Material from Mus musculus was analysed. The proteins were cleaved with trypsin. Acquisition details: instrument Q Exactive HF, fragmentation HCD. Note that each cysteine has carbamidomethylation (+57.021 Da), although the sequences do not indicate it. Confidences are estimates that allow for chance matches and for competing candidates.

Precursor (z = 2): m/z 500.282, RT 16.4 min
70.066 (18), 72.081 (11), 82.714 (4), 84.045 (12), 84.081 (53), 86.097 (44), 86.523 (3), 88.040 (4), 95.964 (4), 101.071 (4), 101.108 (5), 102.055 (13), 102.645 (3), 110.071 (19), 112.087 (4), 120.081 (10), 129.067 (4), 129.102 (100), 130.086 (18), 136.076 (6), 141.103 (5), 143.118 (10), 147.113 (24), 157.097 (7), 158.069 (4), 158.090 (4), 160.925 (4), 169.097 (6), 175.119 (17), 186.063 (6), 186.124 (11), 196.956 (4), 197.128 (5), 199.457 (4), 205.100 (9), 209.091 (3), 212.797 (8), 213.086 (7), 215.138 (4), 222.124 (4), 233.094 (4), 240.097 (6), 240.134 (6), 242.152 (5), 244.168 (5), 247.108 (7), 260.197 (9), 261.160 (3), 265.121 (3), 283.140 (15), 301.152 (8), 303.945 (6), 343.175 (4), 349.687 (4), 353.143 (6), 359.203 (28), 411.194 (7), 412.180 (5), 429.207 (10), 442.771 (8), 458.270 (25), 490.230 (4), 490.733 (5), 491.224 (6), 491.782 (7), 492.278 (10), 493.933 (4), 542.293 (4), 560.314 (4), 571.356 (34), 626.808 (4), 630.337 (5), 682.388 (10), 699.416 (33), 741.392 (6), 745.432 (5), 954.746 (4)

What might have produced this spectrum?
DGKQIVPSR (99%)

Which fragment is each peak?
[(84.081, "Imm-K-NH3"), (86.097, "Imm-L/I"), (571.356, "y5+"), (699.416, "y6+"), (359.203, "y3+"), (458.270, "y4+"), (70.066, "Imm-P"), (175.119, "y1+"), (283.140, "b3-H2O+"), (84.045, "Imm-Q-NH3"), (72.081, "Imm-V"), (429.207, "b4+"), (682.388, "y6-NH3+"), (301.152, "b3+"), (442.771, "y8++"), (411.194, "b4-H2O+"), (101.108, "Imm-K"), (412.180, "b4-NH3+"), (101.071, "Imm-Q"), (158.090, "y1-NH3+"), (542.293, "b5+"), (112.087, "Imm-R-NH3"), (88.040, "a1+")]

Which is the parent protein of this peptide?
Titin (Ttn, A2ASS6), residues 6065 to 6073.

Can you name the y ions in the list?
y1, y3, y4, y5, y6 and y8.

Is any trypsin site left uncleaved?
Missed after K3; count 1.

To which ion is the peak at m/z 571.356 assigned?
The ion at m/z 571.356 is y5+, corresponding to the last 5 residues (IVPSR), charge 1+.